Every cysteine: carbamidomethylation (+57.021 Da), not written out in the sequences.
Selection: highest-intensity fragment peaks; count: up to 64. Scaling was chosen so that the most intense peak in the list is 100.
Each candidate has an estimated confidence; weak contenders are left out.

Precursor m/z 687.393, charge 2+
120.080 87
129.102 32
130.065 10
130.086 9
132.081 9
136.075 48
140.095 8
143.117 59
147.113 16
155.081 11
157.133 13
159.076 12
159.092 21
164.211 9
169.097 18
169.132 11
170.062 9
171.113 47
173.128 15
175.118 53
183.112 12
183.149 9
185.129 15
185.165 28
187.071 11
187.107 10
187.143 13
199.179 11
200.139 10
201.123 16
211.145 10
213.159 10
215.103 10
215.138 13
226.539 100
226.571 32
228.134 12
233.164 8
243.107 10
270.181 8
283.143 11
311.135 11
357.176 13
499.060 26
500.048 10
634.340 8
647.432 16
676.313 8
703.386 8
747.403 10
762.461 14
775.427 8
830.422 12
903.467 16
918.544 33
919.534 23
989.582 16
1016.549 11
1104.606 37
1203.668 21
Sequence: AVVDAGVDLFVIR
Reliability: 70%
Other contenders: AVVDAGVDIFVIR [30%]
These differ only by I and L, which have the same mass.
Measured neutral mass: 1372.771 Da
Annotation (top candidate): 175.118 y1 +R; 647.432 y5; 762.461 y6 +D; 918.544 y8 +GV; 989.582 y9 +A; 1104.606 y10 +D; 1203.668 y11 +V; 171.113 b2 +AV; 270.181 b3 +V; 143.117 a2; 228.134 int AGV; 120.080 imm F

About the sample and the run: Experimental condition: material: tomb wall material. Peptides were generated by digestion with trypsin. Spectra were acquired on Orbitrap Exploris 480.